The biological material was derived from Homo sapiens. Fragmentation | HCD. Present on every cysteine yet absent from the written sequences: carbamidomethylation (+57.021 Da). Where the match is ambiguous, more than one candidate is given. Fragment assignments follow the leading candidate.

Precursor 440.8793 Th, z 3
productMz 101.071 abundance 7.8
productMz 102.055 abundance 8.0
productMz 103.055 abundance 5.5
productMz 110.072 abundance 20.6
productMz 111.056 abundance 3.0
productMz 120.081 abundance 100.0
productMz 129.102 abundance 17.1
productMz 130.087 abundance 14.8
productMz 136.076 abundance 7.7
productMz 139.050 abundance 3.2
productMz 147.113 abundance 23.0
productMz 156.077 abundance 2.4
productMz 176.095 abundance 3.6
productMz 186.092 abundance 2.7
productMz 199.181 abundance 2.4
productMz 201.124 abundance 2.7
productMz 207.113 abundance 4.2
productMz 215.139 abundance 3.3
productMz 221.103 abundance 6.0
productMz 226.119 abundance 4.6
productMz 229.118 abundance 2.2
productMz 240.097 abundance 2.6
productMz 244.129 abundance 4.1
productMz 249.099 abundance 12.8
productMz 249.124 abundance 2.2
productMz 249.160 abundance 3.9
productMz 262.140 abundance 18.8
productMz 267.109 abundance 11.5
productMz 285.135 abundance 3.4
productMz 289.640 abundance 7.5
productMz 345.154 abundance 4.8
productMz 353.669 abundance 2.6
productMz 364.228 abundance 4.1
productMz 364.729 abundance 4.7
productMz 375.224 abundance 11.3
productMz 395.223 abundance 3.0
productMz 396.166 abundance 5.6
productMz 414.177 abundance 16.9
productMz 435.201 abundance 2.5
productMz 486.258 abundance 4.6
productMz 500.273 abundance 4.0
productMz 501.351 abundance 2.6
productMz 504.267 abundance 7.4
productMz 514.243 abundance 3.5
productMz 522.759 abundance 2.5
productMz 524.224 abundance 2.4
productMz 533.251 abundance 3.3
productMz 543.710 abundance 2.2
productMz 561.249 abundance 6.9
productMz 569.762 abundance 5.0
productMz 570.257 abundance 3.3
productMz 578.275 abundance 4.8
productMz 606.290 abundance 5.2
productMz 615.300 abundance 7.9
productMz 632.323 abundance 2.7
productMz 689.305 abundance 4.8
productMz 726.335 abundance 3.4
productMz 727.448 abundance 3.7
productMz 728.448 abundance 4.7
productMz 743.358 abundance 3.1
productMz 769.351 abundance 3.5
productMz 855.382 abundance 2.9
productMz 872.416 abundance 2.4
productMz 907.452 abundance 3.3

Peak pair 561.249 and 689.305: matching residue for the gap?
For a gap of 128.056, the match is glutamine (Q), with residue mass 128.059.

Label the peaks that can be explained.
Q immonium 101.071, E immonium 102.055, H immonium 110.072, F immonium 120.081, y1-H2O 129.102, y1-NH3 130.087, y1 147.113, int LD-CO 201.124, int LD 229.118, y2-H2O 244.129, int EH-H2O 249.099, a2 249.124, y2 262.140, int EH 267.109, int HF 285.135, b5 2+ 345.154, y3 375.224, b3-H2O 396.166, b3 414.177, precursor-NH3 3+ 435.201, y4-H2O 486.258, y4 504.267, y8-NH3 2+ 514.243, y8 2+ 522.759, a4 533.251, b4 561.249, y9-H2O 2+ 578.275, y5-NH3 615.300, y5 632.323, b5 689.305, y6-NH3 743.358, y7 907.452

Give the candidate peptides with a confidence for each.
1. FEHFQQELDK (0.99)

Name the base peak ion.
The peak at m/z 120.081 comes from F immonium, that is, the immonium ion of phenylalanine.